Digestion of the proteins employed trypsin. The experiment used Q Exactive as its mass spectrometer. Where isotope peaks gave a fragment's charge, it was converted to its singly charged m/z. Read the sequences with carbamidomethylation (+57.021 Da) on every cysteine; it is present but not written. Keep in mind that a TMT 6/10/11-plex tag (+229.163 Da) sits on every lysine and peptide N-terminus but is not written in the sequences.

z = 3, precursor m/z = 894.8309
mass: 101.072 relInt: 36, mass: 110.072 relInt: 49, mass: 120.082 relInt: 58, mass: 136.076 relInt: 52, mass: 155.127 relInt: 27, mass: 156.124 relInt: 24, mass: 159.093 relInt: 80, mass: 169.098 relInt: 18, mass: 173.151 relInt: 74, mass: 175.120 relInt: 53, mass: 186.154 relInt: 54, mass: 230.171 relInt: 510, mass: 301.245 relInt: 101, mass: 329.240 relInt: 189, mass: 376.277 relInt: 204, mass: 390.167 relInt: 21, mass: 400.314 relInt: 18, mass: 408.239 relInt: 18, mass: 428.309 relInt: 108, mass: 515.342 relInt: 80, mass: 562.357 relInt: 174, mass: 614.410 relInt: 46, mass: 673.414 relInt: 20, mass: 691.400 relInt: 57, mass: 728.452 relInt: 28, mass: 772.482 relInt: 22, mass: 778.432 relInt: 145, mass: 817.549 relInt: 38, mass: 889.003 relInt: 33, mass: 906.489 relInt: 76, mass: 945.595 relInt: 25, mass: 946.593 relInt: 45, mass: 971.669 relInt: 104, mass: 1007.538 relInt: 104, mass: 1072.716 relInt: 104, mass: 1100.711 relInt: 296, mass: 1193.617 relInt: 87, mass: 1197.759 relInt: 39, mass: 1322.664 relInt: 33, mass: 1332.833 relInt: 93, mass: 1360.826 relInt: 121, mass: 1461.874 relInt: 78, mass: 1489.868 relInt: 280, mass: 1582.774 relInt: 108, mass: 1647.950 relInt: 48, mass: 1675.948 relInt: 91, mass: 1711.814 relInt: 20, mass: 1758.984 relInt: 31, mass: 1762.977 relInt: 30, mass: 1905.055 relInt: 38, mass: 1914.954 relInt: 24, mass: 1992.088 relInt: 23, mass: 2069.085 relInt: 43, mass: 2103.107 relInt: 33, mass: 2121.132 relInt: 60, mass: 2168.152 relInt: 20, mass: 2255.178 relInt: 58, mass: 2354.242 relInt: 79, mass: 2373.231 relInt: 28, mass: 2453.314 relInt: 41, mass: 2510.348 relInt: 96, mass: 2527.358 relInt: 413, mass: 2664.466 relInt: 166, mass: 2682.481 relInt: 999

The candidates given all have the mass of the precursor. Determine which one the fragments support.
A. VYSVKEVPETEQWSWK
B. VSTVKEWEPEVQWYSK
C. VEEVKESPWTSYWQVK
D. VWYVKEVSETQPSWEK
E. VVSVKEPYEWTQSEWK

E, namely VVSVKEPYEWTQSEWK.

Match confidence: secure
Fragment annotation: 376.28 (y1 +K) | 562.36 (y2 +W) | 691.40 (y3 +E) | 778.43 (y4 +S) | 906.49 (y5 +Q) | 1007.54 (y6 +T) | 1193.62 (y7 +W) | 1322.66 (y8 +E) | 1582.77 (y10 +PY) | 1711.81 (y11 +E) | 2069.09 (y12 +K) | 2168.15 (y13 +V) | 2255.18 (y14 +S) | 2354.24 (y15 +V) | 329.24 (b1 +V) | 428.31 (b2 +V) | 515.34 (b3 +S) | 614.41 (b4 +V) | 971.67 (b5 +K) | 1100.71 (b6 +E) | 1197.76 (b7 +P) | 1360.83 (b8 +Y) | 1489.87 (b9 +E) | 1675.95 (b10 +W) | 889.00 (b11^2 +T) | 1905.06 (b12 +Q) | 1992.09 (b13 +S) | 2121.13 (b14 +E) | 1758.98 (b11-H2O) | 2103.11 (b14-H2O) | 301.25 (a1) | 400.31 (a2) | 1072.72 (a6) | 1332.83 (a8) | 1461.87 (a9) | 1647.95 (a10) | 2682.48 (precursor) | 390.17 (int EPY) | 673.41 (int SVKE) | 101.07 (imm. Q) | 136.08 (imm. Y) | 159.09 (imm. W) | 230.17 (whole tag)